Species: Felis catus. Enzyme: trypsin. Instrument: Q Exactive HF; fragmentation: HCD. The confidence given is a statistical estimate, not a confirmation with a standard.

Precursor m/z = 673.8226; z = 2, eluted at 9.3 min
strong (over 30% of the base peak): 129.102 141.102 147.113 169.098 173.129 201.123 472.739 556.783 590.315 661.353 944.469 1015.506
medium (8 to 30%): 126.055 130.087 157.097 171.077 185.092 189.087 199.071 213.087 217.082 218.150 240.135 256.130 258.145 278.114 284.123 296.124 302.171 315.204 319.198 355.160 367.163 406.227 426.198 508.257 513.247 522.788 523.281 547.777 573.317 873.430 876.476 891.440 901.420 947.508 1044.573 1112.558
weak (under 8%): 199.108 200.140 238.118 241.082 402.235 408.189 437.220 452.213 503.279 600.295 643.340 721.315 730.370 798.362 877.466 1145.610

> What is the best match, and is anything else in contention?
ESPAATEAPSSTAK
Certainty: 99%

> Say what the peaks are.
129.102 -> y1-H2O, 130.087 -> y1-NH3, 141.102 -> int. PA-CO, 147.113 -> y1, 157.097 -> int. SP-CO, 169.098 -> int. PA, 185.092 -> int. SP, 189.087 -> a2, 199.071 -> b2-H2O, 200.140 -> y2-H2O, 201.123 -> y2-NH3, 217.082 -> b2, 218.150 -> y2, 238.118 -> int. SPA-H2O, 240.135 -> int. PAA, 256.130 -> int. SPA, 296.124 -> b3-H2O, 302.171 -> y3-NH3, 319.198 -> y3, 367.163 -> b4-H2O, 406.227 -> y4, 437.220 -> y9-H2O^2, 472.739 -> y10-H2O^2, 508.257 -> y11-H2O^2, 556.783 -> y12-H2O^2, 590.315 -> y6, 600.295 -> y13-H2O^2, 643.340 -> y7-H2O, 661.353 -> y7, 873.430 -> y9-H2O, 891.440 -> y9, 944.469 -> y10-H2O, 1015.506 -> y11-H2O, 1112.558 -> y12-H2O

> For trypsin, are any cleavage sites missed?
No.